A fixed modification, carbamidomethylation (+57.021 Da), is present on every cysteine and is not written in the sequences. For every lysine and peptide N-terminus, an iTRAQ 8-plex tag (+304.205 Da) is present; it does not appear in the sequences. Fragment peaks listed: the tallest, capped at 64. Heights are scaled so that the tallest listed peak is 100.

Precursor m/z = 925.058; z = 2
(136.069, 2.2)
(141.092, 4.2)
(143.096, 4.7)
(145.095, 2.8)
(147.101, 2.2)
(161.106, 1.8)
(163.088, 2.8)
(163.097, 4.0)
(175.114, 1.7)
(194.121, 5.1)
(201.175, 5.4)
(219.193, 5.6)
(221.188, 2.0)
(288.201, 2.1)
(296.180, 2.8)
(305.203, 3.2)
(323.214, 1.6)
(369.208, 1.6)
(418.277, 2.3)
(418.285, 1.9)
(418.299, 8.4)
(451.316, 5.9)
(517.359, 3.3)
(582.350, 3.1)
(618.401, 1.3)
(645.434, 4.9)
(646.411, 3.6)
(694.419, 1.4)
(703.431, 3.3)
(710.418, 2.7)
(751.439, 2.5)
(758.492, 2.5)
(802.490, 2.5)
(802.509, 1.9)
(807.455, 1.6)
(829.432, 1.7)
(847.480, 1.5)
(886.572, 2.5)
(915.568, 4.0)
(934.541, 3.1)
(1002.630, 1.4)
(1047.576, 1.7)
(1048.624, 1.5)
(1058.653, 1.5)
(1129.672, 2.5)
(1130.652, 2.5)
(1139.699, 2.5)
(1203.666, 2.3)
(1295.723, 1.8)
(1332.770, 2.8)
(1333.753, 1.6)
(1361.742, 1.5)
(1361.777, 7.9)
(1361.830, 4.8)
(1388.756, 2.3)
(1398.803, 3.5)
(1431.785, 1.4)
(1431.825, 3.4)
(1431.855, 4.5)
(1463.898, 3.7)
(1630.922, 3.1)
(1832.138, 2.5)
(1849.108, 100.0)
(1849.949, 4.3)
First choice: IVEGVLSHQMK
P(correct): 0.99
Could also be: none
PTMs: only the fixed ones
Molecular formula: C68[13C]14H141N21[15N]2O22S
Backbone bonds with an ion: 10 of 10
Measured neutral mass: 1848.101 Da
Residues whose order the peaks leave open: none
Explained peaks: 418.299: b1, 451.316: y1, 517.359: b2, 582.350: y2, 618.401: a3, 646.411: b3, 703.431: b4, 710.418: y3, 802.490: b5, 847.480: y4, 915.568: b6, 1002.630: b7, 1047.576: y6, 1203.666: y8, 1431.785: y10

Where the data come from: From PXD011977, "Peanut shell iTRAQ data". The sample comes from Arachis hypogaea. Experimental condition: run type: fraction series; material: shell; extract: high-pH reversed-phase peptide fraction; itraq channels: mixed treatment conditions. Digestion protease: trypsin. The measurements were made on TripleTOF 5600.